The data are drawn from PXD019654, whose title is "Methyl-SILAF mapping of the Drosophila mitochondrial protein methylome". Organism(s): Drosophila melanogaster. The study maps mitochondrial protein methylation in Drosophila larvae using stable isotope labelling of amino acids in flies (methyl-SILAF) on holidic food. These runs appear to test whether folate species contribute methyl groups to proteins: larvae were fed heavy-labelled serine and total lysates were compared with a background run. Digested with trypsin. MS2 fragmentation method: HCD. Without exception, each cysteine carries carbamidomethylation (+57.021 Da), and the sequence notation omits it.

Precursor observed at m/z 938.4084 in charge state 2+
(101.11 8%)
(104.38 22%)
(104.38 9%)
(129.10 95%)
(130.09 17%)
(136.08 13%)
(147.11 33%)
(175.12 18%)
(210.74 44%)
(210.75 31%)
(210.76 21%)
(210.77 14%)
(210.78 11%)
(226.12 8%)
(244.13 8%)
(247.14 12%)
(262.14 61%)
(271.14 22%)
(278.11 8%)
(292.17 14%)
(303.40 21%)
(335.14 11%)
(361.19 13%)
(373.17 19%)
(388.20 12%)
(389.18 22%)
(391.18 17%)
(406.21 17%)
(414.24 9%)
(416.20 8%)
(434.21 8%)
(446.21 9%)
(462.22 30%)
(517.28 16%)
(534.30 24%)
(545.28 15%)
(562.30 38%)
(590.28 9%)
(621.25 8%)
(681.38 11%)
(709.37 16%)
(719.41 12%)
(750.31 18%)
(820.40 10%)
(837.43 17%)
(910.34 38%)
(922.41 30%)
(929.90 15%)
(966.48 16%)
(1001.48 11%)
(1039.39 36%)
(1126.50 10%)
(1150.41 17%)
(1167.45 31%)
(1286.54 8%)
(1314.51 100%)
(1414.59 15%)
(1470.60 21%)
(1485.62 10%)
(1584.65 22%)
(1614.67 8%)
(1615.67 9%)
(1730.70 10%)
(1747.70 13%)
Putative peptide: KYNGVFQECCQAEDK (confident, 99%)
PTMs: only the fixed ones
Monoisotopic mass: 1874.7927 Da
Protein match: Albumin (ALB, P02769)
Species: Bos taurus
Measured neutral mass: 1874.802 Da
Peaks accounted for: [(101.11, "a1+"), (129.10, "y1-H2O+"), (130.09, "y1-NH3+"), (136.08, "immonium Y"), (147.11, "y1+"), (244.13, "y2-H2O+"), (247.14, "int. VF"), (262.14, "y2+"), (271.14, "int. NGV"), (278.11, "int. YN"), (292.17, "b2+"), (335.14, "int. YNG"), (373.17, "y3-H2O+"), (388.20, "b3-H2O+"), (389.18, "b3-NH3+"), (391.18, "y3+"), (406.21, "b3+"), (434.21, "int. YNGV"), (446.21, "b4-NH3+"), (462.22, "y4+"), (534.30, "a5+"), (545.28, "b5-NH3+"), (562.30, "b5+"), (590.28, "y5+"), (681.38, "a6+"), (709.37, "b6+"), (750.31, "y6+"), (820.40, "b7-NH3+"), (837.43, "b7+"), (910.34, "y7+"), (929.90, "precursor-NH3++"), (966.48, "b8+"), (1039.39, "y8+"), (1126.50, "b9+"), (1150.41, "y9-NH3+"), (1167.45, "y9+"), (1286.54, "b10+"), (1314.51, "y10+"), (1414.59, "b11+"), (1470.60, "y12+"), (1485.62, "b12+"), (1584.65, "y13+"), (1614.67, "b13+"), (1615.67, "b13+ iso1"), (1730.70, "y14-NH3+"), (1747.70, "y14+")]